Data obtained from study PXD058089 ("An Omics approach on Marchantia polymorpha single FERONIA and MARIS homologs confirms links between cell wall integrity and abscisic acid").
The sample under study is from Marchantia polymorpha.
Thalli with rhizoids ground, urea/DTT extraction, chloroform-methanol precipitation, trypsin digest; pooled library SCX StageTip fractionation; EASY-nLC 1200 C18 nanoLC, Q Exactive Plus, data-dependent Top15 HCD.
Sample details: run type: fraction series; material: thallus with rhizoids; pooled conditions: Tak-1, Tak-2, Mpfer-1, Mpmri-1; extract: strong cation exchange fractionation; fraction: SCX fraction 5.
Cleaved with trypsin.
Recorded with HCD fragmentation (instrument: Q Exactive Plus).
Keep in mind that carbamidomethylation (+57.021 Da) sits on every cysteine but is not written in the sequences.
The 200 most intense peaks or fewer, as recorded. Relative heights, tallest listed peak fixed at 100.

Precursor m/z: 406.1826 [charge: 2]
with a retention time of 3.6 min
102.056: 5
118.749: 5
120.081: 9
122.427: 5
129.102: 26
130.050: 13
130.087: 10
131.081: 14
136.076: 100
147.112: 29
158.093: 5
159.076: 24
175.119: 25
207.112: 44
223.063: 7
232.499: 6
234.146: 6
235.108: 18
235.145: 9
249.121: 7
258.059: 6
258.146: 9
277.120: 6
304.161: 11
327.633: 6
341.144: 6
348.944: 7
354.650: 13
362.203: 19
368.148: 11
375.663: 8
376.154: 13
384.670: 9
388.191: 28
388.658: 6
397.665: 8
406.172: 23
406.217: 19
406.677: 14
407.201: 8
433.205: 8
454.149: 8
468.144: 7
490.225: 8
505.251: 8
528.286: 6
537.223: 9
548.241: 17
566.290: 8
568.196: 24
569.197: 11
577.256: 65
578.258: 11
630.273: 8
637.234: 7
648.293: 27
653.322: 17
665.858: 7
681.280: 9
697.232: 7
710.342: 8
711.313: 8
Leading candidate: YASGEER, probability 0.99
Modified residues: none | Chemical formula: C33H50N10O14 | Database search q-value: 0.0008 | Protein match: 4Fe-4S ferredoxin-type domain-containing protein (AXG93_496s1130, A0A176VQ89) | Taxon: Marchantia polymorpha | Observed mass: 810.351 Da
Fragment matches: 175.119 y1 | 304.161 y2 | 433.205 y3 | 490.225 y4 | 577.256 y5 | 648.293 y6 | 235.108 b2 | 158.093 y1-NH3 | 207.112 a2 | 397.665 p-NH3²⁺ | 131.081 internal AS-CO | 159.076 internal AS | 102.056 imm. E | 136.076 imm. Y | 578.258 y5 isotope